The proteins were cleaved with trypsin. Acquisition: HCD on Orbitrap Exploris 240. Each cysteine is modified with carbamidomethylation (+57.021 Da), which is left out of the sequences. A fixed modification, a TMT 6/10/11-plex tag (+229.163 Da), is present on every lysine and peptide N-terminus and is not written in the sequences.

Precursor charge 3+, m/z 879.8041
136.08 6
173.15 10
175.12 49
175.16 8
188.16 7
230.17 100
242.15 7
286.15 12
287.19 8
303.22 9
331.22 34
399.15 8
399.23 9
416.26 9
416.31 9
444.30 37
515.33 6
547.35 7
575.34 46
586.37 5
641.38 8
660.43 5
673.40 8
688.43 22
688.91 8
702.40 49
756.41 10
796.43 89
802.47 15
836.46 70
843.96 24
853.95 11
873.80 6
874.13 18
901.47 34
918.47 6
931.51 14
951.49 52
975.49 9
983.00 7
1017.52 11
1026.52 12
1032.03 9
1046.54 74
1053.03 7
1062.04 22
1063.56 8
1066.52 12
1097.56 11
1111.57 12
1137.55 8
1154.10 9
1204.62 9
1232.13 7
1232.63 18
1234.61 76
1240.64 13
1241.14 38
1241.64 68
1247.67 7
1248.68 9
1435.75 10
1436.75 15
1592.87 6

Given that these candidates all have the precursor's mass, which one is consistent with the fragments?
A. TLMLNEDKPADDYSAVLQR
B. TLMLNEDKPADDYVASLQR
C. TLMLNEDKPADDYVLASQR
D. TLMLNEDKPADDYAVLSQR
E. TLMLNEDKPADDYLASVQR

Best fit: A

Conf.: confident, 99%
Marked peaks: {"y1": 175.12, "y3": 416.26, "y4": 515.33, "y5": 586.37, "y6": 673.40, "y7": 836.46, "y8": 951.49, "y9": 1066.52, "y10": 1137.55, "y11": 1234.61, "y12^2": 796.43, "y13^2": 853.95, "y14^2": 918.47, "y15^2": 975.49, "y16^2": 1032.03, "y17^2": 1097.56, "y18^2": 1154.10, "b1": 331.22, "b2": 444.30, "b3": 575.34, "b4": 688.43, "b5": 802.47, "b6": 931.51, "b7": 1046.54, "b8^2": 702.40, "b11^2": 843.96, "b12^2": 901.47, "b13^2": 983.00, "b14^2": 1026.52, "b15^2": 1062.04, "b16^2": 1111.57, "y2-17": 286.15, "y3-17": 399.23, "b14-18^2": 1017.52, "b15-18^2": 1053.03, "a1": 303.22, "a2": 416.31, "a3": 547.35, "a4": 660.43, "precursor-18^3": 873.80, "precursor-17^3": 874.13, "internal LQ": 242.15, "internal PADD": 399.15, "internal DKPA": 641.38, "immonium Y": 136.08, "intact tag": 230.17}